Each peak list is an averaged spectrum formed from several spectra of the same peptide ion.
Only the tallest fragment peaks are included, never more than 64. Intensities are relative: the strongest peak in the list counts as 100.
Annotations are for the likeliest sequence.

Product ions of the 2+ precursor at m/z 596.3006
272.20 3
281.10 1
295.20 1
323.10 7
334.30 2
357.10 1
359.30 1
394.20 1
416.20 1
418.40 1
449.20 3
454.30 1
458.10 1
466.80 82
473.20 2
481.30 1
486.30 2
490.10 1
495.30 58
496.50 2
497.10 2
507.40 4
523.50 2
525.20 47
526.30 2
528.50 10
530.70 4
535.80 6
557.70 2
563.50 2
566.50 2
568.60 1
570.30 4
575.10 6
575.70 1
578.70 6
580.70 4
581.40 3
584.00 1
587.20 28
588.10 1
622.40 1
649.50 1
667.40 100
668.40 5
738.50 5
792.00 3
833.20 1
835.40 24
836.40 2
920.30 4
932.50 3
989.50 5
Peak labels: {"272.20": "y2 +PR", "570.30": "y6", "667.40": "y7 +P", "334.30": "y7++", "738.50": "y8 +A", "835.40": "y9 +P", "932.50": "y10 +P", "466.80": "y10++", "495.30": "y11++ +G", "530.70": "y12++ +A", "525.20": "b6", "920.30": "b11", "486.30": "y11-H2O++", "587.20": "precursor-H2O++", "526.30": "b6 isotope", "668.40": "y7 isotope", "836.40": "y9 isotope"}
Ranking:
1. MAGPPAPPGGSPR (prob. 0.99)
Calculated monoisotopic mass: 1190.5866 Da; Share of listed intensity explained: 81%

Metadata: Source species: Rattus norvegicus. Fragmentation was done with CID. MS2 resolution: low (0.5 m/z tolerance).